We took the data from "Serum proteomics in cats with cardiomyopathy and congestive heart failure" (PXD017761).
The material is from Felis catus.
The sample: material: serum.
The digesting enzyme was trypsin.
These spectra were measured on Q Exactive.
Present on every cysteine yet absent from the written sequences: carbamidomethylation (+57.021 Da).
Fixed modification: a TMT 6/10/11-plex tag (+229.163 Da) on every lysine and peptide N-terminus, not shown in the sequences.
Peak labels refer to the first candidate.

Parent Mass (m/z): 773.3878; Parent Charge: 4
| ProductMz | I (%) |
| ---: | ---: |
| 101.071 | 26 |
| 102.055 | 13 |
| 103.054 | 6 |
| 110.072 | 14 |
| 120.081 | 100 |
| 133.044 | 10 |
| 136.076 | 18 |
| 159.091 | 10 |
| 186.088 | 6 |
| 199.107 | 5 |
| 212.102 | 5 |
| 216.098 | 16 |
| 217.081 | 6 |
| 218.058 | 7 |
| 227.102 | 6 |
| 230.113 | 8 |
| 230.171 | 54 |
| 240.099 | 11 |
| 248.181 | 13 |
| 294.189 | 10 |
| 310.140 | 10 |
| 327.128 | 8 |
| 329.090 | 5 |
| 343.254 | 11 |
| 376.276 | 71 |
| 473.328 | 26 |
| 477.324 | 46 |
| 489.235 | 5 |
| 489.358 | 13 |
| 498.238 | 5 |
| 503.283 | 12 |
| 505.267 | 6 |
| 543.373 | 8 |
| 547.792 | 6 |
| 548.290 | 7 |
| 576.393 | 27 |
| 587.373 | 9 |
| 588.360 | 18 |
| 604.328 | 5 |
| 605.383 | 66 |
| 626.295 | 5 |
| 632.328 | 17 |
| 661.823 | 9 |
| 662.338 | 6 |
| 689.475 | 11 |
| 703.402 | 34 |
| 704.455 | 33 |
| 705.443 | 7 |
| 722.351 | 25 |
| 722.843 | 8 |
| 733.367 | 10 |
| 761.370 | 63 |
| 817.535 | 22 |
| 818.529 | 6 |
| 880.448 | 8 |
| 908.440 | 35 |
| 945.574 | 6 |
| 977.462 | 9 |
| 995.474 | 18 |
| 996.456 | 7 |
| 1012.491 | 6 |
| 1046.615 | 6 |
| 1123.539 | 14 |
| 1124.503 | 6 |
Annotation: 101.07 (immonium Q), 102.06 (immonium E), 120.08 (immonium F), 133.04 (immonium C(cam)), 186.09 (int(QG)), 212.10 (int(TQ-H2O)), 216.10 (int(SQ)), 218.06 (int(GC)), 230.11 (int(TQ)), 230.17 (intact tag), 294.19 (y_3-H2O^2), 343.25 (b_1), 376.28 (y_1), 477.32 (y_2), 503.28 (b_2), 587.37 (y_3-H2O), 588.36 (y_3-NH3), 604.33 (a_3), 605.38 (y_3), 632.33 (b_3), 704.46 (y_4), 761.37 (b_4), 817.54 (y_5), 880.45 (a_5), 908.44 (b_5), 977.46 (b_6-H2O), 995.47 (b_6), 1123.54 (b_7)
Top candidate: ICEEFSQQADDQGCFTQLVQTK
Confidence in the match: 90%
Modified residues: only the fixed ones
Monoisotopic mass: 3089.4840 Da
Precursor mass error: +12.3 ppm
Bond coverage: 12 of 21
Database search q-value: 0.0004
Species: Felis catus
Neutral mass: 3089.522 Da